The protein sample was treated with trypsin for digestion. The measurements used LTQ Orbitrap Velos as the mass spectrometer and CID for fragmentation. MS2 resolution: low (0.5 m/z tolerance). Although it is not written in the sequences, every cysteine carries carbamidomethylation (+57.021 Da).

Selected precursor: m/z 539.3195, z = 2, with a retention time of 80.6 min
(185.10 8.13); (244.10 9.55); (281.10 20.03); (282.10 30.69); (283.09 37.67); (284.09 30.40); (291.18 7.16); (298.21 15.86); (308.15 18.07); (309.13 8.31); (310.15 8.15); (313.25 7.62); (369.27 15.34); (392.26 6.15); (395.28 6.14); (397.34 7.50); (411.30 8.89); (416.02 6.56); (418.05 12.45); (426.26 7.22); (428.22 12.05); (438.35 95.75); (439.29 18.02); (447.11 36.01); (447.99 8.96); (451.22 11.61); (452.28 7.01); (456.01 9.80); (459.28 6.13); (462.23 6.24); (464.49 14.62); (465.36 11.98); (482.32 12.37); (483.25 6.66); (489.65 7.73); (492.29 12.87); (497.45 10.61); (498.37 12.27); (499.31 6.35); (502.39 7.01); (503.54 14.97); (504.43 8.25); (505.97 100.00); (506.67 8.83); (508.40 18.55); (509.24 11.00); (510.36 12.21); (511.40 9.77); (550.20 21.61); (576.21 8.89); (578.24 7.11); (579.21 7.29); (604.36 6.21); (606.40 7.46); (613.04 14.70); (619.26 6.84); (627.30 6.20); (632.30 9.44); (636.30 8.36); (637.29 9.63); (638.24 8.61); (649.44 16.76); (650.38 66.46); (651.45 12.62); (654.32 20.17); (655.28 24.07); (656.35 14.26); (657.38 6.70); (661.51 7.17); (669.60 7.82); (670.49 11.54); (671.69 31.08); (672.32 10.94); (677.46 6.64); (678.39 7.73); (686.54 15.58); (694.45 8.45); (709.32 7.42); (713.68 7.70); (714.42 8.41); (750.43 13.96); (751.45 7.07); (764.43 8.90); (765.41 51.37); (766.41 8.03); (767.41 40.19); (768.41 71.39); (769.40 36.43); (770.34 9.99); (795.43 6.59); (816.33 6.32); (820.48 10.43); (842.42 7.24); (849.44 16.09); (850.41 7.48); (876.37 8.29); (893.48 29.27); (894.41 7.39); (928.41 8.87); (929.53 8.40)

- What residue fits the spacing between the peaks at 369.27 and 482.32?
  The spacing comes out at 113.05. That corresponds to leucine or isoleucine (L/I), residue mass 113.08.

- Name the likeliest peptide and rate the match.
  ALQDPALALR(+10) [confident]

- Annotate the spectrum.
  650.38 y6
765.41 y7
447.11 y8++
893.48 y8 or b9
298.21 y2
369.27 y3
651.45 y6 isotope
482.32 y4
428.22 b4
185.10 y1 or b2
766.41 y7 isotope
313.25 b3
709.32 b7
579.21 b6-NH3
578.24 b6-H2O